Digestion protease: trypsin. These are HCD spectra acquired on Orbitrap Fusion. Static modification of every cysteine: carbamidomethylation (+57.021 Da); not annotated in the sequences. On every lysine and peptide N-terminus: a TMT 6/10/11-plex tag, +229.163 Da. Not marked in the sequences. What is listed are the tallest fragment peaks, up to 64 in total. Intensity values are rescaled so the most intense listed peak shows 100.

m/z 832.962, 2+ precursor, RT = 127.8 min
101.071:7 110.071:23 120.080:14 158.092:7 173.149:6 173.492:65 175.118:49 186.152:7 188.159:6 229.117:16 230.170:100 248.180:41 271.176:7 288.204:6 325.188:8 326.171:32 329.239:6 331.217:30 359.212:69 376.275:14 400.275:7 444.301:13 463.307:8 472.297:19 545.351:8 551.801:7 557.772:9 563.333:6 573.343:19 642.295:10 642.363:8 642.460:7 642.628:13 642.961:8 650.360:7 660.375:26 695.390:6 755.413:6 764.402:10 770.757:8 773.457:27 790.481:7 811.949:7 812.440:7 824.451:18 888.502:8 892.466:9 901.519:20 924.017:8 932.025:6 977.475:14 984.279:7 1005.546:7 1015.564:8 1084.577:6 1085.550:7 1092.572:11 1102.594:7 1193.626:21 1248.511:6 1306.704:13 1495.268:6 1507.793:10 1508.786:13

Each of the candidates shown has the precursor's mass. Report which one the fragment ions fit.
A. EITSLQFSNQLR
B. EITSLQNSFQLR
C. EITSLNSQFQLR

Best fit: B
Matched ions (b and y): 14 for A, 18 for B and 14 for C.

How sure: 0.99
Marked peaks:
| m/z | ion |
|---|---|
| 175.118 | y1 |
| 288.204 | y2 |
| 563.333 | y4 |
| 650.360 | y5 |
| 764.402 | y6 |
| 892.466 | y7 |
| 1005.546 | y8 |
| 1092.572 | y9 |
| 1193.626 | y10 |
| 1306.704 | y11 |
| 359.212 | b1 |
| 472.297 | b2 |
| 573.343 | b3 |
| 660.375 | b4 |
| 773.457 | b5 |
| 901.519 | b6 |
| 1015.564 | b7 |
| 1102.594 | b8 |
| 158.092 | y1-NH3 |
| 271.176 | y2-NH3 |
| 642.363 | b4-H2O |
| 1084.577 | b8-H2O |
| 331.217 | a1 |
| 444.301 | a2 |
| 545.351 | a3 |
| 824.451 | parent-NH3++ |
| 101.071 | immonium Q |
| 120.080 | immonium F |
| 230.170 | whole tag |